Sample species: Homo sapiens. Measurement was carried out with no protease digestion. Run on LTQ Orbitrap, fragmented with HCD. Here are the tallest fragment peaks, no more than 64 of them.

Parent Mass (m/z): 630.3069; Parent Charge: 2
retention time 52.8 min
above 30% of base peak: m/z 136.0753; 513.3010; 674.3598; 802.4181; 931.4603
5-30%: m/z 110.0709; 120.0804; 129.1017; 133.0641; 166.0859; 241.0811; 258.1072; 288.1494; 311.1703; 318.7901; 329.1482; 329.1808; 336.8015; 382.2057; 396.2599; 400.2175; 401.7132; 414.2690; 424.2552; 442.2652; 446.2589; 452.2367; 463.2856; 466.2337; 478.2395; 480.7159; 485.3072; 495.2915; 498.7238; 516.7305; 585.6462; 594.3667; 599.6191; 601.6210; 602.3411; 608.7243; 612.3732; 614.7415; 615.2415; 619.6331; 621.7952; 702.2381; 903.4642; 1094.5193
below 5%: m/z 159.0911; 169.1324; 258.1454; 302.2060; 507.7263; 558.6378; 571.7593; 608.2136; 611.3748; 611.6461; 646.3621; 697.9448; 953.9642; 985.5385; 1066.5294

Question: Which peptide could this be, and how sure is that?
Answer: GRTYPVQEYF
Reliability: 0.99

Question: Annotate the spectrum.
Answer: Imm-F 120.0804, Imm-Y 136.0753, y1 166.0859, internal-QE 258.1072, b5 2+ 288.1494, y2 329.1482, b7 2+ 401.7132, b8 2+ 466.2337, b4 478.2395, p-NH3 2+ 621.7952, a6 646.3621, b6 674.3598, b7 802.4181, a8 903.4642, b8 931.4603, a9 1066.5294, b9 1094.5193